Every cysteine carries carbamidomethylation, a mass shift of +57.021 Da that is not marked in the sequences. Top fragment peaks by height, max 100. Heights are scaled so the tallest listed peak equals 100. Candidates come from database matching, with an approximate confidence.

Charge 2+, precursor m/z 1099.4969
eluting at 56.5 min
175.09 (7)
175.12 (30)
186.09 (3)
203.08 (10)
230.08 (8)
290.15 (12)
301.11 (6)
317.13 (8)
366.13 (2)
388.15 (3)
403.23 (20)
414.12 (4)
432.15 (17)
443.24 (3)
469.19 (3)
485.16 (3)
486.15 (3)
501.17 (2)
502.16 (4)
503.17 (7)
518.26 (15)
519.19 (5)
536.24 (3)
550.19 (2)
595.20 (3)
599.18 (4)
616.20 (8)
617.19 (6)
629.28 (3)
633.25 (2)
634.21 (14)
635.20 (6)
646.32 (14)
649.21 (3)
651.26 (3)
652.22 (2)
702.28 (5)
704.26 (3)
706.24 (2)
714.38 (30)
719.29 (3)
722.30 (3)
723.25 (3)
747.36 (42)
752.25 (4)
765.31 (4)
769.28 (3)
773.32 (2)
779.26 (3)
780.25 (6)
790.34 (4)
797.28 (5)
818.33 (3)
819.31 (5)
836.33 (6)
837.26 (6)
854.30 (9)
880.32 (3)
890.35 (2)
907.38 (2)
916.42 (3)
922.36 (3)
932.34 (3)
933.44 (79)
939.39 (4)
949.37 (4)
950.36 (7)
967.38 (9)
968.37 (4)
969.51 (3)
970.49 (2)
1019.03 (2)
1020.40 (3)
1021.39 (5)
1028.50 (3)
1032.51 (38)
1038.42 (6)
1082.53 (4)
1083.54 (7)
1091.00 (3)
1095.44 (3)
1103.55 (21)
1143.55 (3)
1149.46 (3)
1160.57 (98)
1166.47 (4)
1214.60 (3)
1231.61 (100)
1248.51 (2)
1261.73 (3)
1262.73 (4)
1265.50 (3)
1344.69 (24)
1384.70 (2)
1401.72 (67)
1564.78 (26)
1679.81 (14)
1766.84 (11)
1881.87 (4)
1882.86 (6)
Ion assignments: 175.12 y1 +R | 290.15 y2 +D | 403.23 y3 +I | 518.26 y4 +D | 646.32 y5 +Q | 747.36 y6 +T | 933.44 y7 +W | 1032.51 y8 +V | 1103.55 y9 +A | 1160.57 y10 +G | 1231.61 y11 +A | 1344.69 y12 +L | 1401.72 y13 +G | 1564.78 y14 +Y | 1679.81 y15 +D | 1766.84 y16 +S | 1881.87 y17 +D | 203.08 b2 +MA | 317.13 b3 +N | 519.19 b5 +DS | 634.21 b6 +D | 797.28 b7 +Y | 854.30 b8 +G | 967.38 b9 +L | 1038.42 b10 +A | 1095.44 b11 +G | 1166.47 b12 +A | 629.28 y5-17 | 916.42 y7-17 | 1143.55 y10-17 | 502.16 b5-17 | 616.20 b6-18 | 617.19 b6-17 | 779.26 b7-18 | 780.25 b7-17 | 837.26 b8-17 | 949.37 b9-18 | 950.36 b9-17 | 1021.39 b10-17 | 1149.46 b12-17 | 1248.51 b13-17 | 175.09 a2 | 769.28 a7 | 939.39 a9 | 186.09 int. AN | 230.08 int. ND | 301.11 int. AND | 366.13 int. SDY | 388.15 int. ANDS | 968.37 b9 M+1 | 1882.86 y17 M+1
Top candidate: MANDSDYGLAGAVWTQDIDR
How sure: near certain, 99%
PTMs: none | Theoretical neutral mass: 2196.9746 Da | Mass error: +2.1 ppm | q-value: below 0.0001 | Order taken from the database: M1-A2

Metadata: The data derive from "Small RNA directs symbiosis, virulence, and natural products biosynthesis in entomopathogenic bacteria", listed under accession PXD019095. organism=Photorhabdus laumondii. Enzymatic digestion was performed using trypsin. Spectra were acquired on Q Exactive.